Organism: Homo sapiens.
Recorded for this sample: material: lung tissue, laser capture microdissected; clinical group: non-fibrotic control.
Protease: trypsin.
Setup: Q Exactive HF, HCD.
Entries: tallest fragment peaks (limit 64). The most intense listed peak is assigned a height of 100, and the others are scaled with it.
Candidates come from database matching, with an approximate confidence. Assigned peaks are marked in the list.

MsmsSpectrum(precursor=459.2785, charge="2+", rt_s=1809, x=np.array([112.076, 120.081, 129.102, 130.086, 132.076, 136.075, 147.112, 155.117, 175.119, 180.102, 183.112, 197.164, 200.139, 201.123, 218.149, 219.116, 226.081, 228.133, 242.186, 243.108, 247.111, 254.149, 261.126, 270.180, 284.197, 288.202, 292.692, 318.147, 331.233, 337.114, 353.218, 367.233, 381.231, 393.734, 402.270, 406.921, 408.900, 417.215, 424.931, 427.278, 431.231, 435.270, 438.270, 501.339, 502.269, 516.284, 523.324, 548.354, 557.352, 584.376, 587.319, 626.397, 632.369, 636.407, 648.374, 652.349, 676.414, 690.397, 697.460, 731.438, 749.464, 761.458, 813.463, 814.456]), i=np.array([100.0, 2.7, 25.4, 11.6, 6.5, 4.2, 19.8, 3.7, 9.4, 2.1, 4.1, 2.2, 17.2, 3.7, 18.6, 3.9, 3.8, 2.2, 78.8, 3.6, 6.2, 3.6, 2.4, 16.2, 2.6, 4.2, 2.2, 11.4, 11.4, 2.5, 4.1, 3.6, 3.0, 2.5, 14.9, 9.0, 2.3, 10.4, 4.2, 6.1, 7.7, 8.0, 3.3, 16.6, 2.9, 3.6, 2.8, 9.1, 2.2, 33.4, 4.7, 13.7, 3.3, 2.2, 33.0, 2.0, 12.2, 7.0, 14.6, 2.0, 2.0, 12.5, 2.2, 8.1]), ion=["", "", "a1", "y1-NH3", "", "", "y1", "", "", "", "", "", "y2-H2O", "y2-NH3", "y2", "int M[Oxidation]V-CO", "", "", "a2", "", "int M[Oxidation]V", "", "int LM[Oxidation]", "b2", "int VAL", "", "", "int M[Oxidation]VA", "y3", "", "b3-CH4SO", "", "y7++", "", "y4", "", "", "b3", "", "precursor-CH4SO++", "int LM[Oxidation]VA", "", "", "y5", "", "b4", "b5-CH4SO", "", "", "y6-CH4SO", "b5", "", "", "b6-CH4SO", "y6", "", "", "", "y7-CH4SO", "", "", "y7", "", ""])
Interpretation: K[Formyl]LM[Oxidation]VALAK, 90%
Calculated mass: 916.5416 Da
Cleavages seen: 7 of 7
Precursor neutral mass: 916.542 Da
Order taken from the database: none